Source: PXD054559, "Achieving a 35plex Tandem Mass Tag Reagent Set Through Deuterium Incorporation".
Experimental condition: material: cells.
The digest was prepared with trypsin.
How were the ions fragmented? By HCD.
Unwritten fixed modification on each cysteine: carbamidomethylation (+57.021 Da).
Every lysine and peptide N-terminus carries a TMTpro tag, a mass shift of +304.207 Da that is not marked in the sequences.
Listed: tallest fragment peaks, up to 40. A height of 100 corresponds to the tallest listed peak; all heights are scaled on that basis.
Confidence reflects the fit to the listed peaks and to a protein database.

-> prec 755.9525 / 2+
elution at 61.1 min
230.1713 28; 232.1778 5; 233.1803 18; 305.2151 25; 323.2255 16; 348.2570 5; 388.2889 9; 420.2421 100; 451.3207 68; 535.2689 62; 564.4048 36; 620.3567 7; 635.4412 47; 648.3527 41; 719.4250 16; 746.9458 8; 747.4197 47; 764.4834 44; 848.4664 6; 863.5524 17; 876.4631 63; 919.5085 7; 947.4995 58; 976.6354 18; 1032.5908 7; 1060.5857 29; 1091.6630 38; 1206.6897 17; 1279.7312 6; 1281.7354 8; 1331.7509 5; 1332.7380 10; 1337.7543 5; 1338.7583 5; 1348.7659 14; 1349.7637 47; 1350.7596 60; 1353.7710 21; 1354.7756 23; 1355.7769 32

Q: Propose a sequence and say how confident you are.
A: N[+0.9840]DLVEALK
Reliability: confident, 99%

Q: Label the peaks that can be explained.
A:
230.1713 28 ?; 232.1778 5 ?; 233.1803 18 ?; 305.2151 25 tag ion; 323.2255 16 ?; 348.2570 5 ?; 388.2889 9 ?; 420.2421 100 b1; 451.3207 68 y1; 535.2689 62 b2; 564.4048 36 y2; 620.3567 7 a3; 635.4412 47 y3; 648.3527 41 b3; 719.4250 16 a4; 746.9458 8 parent-H2O++; 747.4197 47 b4; 764.4834 44 y4; 848.4664 6 a5; 863.5524 17 y5; 876.4631 63 b5; 919.5085 7 a6; 947.4995 58 b6; 976.6354 18 y6; 1032.5908 7 a7; 1060.5857 29 b7; 1091.6630 38 y7; 1206.6897 17 ?; 1279.7312 6 ?; 1281.7354 8 ?; 1331.7509 5 ?; 1332.7380 10 ?; 1337.7543 5 ?; 1338.7583 5 ?; 1348.7659 14 ?; 1349.7637 47 ?; 1350.7596 60 ?; 1353.7710 21 ?; 1354.7756 23 ?; 1355.7769 32 ?

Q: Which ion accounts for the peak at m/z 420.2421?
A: The signal at m/z 420.2421 is annotated b1: the first residue (N), charge 1+.

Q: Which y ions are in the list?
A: y1, y2, y3, y4, y5, y6 and y7.

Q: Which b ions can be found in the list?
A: b1, b2, b3, b4, b5, b6 and b7.